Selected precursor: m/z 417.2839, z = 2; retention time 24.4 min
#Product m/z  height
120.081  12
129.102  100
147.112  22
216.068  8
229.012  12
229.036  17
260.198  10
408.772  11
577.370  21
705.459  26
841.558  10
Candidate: KKFGLLK
Confidence in the match: fairly high
Matched intensity: 81%
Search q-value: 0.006
Source protein: Adipogenesis regulatory factor (ADIRF, Q15847)
Protein positions: 70-76
Measured neutral mass: 832.553 Da
Stretches of unproven order: F3-L5
Assignments:
immonium F 120.081
y1-H2O 129.102
y1 147.112
y2 260.198
precursor-NH3²⁺ 408.772
y5 577.370
y6 705.459

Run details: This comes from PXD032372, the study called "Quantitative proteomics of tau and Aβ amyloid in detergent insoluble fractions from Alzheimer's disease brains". Sample from Homo sapiens. Sample conditions: material: frontal cortex; clinical group: Alzheimer's disease. Proteolytic enzyme: Lys-N. MS2 spectra: HCD, acquired on Orbitrap Eclipse.